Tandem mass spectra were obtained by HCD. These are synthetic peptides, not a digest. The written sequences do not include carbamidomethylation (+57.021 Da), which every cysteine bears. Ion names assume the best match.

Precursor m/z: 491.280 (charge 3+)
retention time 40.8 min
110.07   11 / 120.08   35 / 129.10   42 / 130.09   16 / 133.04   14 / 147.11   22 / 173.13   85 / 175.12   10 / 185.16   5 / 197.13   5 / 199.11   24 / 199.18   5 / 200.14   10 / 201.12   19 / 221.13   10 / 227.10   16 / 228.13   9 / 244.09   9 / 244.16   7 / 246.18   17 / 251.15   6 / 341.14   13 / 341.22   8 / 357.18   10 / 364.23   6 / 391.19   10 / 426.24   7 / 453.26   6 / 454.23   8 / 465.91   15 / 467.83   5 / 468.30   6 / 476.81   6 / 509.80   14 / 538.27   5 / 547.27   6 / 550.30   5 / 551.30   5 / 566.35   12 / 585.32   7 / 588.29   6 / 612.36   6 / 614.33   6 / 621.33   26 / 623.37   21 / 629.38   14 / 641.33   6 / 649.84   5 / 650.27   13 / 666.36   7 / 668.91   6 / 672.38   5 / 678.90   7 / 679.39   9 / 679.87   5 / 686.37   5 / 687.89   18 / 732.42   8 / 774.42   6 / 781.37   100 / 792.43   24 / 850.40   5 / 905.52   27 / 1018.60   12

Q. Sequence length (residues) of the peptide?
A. The peptide is 13 residues long.

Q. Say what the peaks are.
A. {"147.11": "y1 +K", "246.18": "y2 +V", "792.43": "y7", "905.52": "y8 +L", "453.26": "y8++", "1018.60": "y9 +L", "509.80": "y9++", "566.35": "y10++ +L", "623.37": "y11++ +N", "687.89": "y12++ +E", "227.10": "b2 +PE", "341.14": "b3 +N", "454.23": "b4 +L", "129.10": "y1-H2O", "130.09": "y1-NH3", "774.42": "y7-H2O", "678.90": "y12-H2O++", "550.30": "b5-NH3", "199.11": "a2", "426.24": "a4", "341.22": "int NLL", "357.18": "int ENL", "120.08": "imm(F)", "679.39": "y12-H2O++ iso1"}

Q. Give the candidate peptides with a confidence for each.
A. PENLLLGFRGEVK - firm, 99%